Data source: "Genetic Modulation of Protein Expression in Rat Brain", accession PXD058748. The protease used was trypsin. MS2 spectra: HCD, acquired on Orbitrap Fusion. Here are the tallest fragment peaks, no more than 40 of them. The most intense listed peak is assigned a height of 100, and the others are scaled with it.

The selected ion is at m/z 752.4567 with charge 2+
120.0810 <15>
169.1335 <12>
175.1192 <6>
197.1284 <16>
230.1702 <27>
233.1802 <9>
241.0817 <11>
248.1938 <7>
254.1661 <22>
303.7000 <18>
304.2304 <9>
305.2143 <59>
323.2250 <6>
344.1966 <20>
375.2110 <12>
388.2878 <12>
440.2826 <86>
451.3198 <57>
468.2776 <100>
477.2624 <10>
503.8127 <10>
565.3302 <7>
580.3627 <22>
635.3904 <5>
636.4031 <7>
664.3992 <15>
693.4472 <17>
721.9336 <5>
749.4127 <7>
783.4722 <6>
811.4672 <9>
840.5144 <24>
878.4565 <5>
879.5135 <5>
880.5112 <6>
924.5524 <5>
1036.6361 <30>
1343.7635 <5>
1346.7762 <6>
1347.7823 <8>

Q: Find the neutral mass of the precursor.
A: 1502.899 Da, found by subtracting 1.00728 from the m/z and multiplying the difference by 2.

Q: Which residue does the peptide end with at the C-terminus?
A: Lysine, written K.

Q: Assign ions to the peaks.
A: 451.32 is y1, 580.36 is y2, 693.45 is y3, 840.51 is y4, 1036.64 is y6, 468.28 is b1, 565.33 is b2, 664.40 is b3, 811.47 is b4, 924.55 is b5, 440.28 is a1, 636.40 is a3, 783.47 is a4, 169.13 is PV-CO internal, 197.13 is PV internal, 344.20 is PVF internal, 120.08 is imm. F, 305.21 is intact tag

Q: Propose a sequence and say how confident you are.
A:
1. (+304.21)-YPVFLEK(+304.21) - 99%

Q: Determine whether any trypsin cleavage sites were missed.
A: None present.

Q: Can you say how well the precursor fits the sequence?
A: That is an error of -0.4 ppm, since the calculated m/z is 752.4570.

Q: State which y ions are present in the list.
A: y1, y2, y3, y4 and y6.